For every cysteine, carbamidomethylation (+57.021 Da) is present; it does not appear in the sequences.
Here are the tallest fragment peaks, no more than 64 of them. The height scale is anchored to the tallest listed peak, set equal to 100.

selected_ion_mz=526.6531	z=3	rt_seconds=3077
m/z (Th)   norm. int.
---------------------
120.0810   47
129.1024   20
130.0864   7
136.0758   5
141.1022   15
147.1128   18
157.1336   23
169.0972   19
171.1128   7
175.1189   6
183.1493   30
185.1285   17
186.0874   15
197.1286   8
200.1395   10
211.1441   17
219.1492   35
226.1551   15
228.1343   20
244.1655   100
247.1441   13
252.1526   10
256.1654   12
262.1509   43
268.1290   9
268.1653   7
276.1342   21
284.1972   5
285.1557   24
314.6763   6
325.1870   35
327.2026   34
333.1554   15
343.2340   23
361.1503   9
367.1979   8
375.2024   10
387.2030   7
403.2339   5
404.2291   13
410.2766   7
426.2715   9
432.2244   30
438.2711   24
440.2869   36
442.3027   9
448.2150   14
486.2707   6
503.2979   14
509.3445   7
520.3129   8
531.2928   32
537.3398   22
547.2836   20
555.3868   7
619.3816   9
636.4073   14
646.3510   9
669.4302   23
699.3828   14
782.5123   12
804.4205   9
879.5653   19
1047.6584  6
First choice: VFQGVPAPLNLVVPK [very strong, 99%]
Mods: none
Chemical formula: C76H124N18O18
Calculated mass: 1576.9341 Da
Explained intensity: 76%
Cleavages seen: 12 of 14
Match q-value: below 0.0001
Precursor neutral mass: 1576.937 Da
Order taken from the database: V1-F2, P6-A7
Peak identities: y_1 +K (147.1128); y_2 +P (244.1655); y_3 +V (343.2340); y_4 +V (442.3027); y_5 +L (555.3868); y_6 +N (669.4302); y_7 +L (782.5123); y_8 +P (879.5653); y_8^2 (440.2869); y_10 +PA (1047.6584); b_2 +VF (247.1441); b_3 +Q (375.2024); b_4 +G (432.2244); b_5 +V (531.2928); b_7 +PA (699.3828); y_1-H2O (129.1024); y_1-NH3 (130.0864); y_2-H2O (226.1551); a_2 (219.1492); a_4 (404.2291); a_5 (503.2979); internal PA-CO (141.1022); internal PA (169.0972); internal PL-CO (183.1493); internal QG (186.0874); internal VP (197.1286); internal LN-CO (200.1395); internal PL (211.1441); internal LN (228.1343); internal VPA (268.1653); internal FQ (276.1342); internal QGV (285.1557); internal PLN (325.1870); internal NLV (327.2026); internal FQG (333.1554); internal NLVV (426.2715); internal PLNL (438.2711); internal PLNLV (537.3398); internal PLNLVV (636.4073); F immonium (120.0810)

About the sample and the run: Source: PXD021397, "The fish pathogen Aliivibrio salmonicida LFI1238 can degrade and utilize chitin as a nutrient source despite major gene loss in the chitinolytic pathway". The specimen is from Aliivibrio salmonicida LFI1238. Recorded for this sample: strain: LFI1238; medium: minimal medium with 1% beta-chitin as sole carbon source; time: mid-exponential phase. Digestion of the proteins employed trypsin. Recorded with HCD fragmentation (instrument: Q Exactive).